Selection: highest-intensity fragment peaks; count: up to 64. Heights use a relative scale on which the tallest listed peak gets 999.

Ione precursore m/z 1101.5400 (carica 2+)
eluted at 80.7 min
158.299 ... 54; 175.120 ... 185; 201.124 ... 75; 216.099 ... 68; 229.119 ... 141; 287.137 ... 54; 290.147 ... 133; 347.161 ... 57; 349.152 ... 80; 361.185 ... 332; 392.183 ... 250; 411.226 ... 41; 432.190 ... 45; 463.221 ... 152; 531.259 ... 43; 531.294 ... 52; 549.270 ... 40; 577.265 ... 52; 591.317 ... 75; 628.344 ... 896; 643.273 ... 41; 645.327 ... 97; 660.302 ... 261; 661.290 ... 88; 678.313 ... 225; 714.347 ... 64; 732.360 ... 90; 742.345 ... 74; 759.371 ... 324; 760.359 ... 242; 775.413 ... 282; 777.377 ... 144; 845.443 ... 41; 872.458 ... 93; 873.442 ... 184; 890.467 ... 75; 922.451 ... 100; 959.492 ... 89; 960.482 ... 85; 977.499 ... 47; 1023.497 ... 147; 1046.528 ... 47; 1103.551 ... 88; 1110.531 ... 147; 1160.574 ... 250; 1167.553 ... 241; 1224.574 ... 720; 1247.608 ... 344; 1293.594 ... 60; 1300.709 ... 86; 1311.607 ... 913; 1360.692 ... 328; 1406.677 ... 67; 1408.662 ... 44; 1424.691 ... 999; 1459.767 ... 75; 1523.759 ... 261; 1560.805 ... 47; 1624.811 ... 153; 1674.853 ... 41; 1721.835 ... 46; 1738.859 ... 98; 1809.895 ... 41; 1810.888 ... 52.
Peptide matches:
* DLYANTVLSGGSTM[Oxidation]FPGIADR at M+1 - 85%
Modifications: oxidation on M14
Formula: C95H149N25O33S
Monoisotopic mass: 2200.0470 Da
Explained intensity: 91%
Backbone bonds with an ion: 18 of 20
Precursor neutral mass: 2201.065 Da (M+1 peak)
Order not shown by the fragments: D1-L2, G17-I18
Peak assignments:
y1: 175.120
y2: 290.147
y3: 361.185
y5: 531.294
y6: 628.344
y7: 775.413
y8: 922.451
y9: 1023.497
y10: 1110.531
y11: 1167.553
y12: 1224.574
y13: 1311.607
y14: 1424.691
y15: 1523.759
y16: 1624.811
y17: 1738.859
y18: 1809.895
b2: 229.119
b3: 392.183
b4: 463.221
b5: 577.265
b6: 678.313
b7: 777.377
b8: 890.467
b9: 977.499
y10-CH4SO: 1046.528
y11-CH4SO: 1103.551
y13-CH4SO: 1247.608
y13-H2O: 1293.594
y14-CH4SO: 1360.692
y14-H2O: 1406.677
y15-CH4SO: 1459.767
y16-CH4SO: 1560.805
y17-CH4SO: 1674.853
y17-NH3: 1721.835
b6-H2O: 660.302
b6-NH3: 661.290
b7-H2O: 759.371
b7-NH3: 760.359
b8-H2O: 872.458
b8-NH3: 873.442
b9-H2O: 959.492
b12-H2O: 1160.574
a2: 201.124
a5: 549.270
int. NT: 216.099
int. ANT: 287.137
int. YAN: 349.152
y18 isotope: 1810.888

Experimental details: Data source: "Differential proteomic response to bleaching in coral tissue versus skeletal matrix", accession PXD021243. Conditions of this sample: organism: Montipora capitata; material: skeletal matrix; treatment: non-bleached. enzyme=trypsin. Acquired on Q Exactive with HCD.